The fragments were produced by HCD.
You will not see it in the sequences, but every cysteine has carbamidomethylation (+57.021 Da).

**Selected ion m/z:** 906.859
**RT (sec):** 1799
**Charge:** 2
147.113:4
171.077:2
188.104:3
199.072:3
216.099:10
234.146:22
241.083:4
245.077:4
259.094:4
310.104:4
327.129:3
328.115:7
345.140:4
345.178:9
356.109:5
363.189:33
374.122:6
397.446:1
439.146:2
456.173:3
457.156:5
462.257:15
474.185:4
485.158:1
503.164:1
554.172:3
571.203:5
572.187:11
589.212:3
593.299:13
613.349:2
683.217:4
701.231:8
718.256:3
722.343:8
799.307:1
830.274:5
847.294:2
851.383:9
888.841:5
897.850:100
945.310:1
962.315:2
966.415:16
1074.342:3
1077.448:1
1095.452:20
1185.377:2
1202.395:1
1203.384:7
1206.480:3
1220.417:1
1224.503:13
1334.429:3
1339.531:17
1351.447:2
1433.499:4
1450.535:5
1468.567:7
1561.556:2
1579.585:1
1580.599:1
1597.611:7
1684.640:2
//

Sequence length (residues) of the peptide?
Number of residues: 15.

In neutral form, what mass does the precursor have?
1811.703 Da. Working: subtract the proton mass 1.00728 from the m/z, then multiply by 2.

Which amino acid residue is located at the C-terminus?
K (lysine).

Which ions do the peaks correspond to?
y1 147.113 | y2 234.146 | y3 363.189 | y4 462.257 | y5 593.299 | y6 722.343 | y7 851.383 | y8 966.415 | y9 1095.452 | y10 1224.503 | y11 1339.531 | y12 1468.567 | y13 1597.611 | y13++ 799.307 | y14 1684.640 | b2 216.099 | b3 345.140 | b4 474.185 | b5 589.212 | b6 718.256 | b7 847.294 | b8 962.315 | b10 1220.417 | b11 1351.447 | b12 1450.535 | b13 1579.585 | y3-H2O 345.178 | y9-H2O 1077.448 | y10-H2O 1206.480 | y13-NH3 1580.599 | b2-NH3 199.072 | b3-H2O 327.129 | b3-NH3 328.115 | b4-H2O 456.173 | b4-NH3 457.156 | b5-H2O 571.203 | b5-NH3 572.187 | b6-NH3 701.231 | b7-NH3 830.274 | b8-NH3 945.310 | b9-NH3 1074.342 | b10-H2O 1202.395 | b10-NH3 1203.384 | b11-NH3 1334.429 | b12-NH3 1433.499 | b13-H2O 1561.556 | a2 188.104 | p-H2O++ 897.850 | int EE-H2O 241.083 | int ED 245.077 | int EE 259.094 | int EED-H2O 356.109 | int EED 374.122 | int EEDE 503.164

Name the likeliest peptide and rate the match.
QSEEDEEDEEMVESK
ID confidence: 99%

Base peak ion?
m/z: 897.850 | Ion: p-H2O++ | Description: the whole peptide after loss of water

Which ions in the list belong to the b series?
b2, b3, b4, b5, b6, b7, b8, b10, b11, b12 and b13.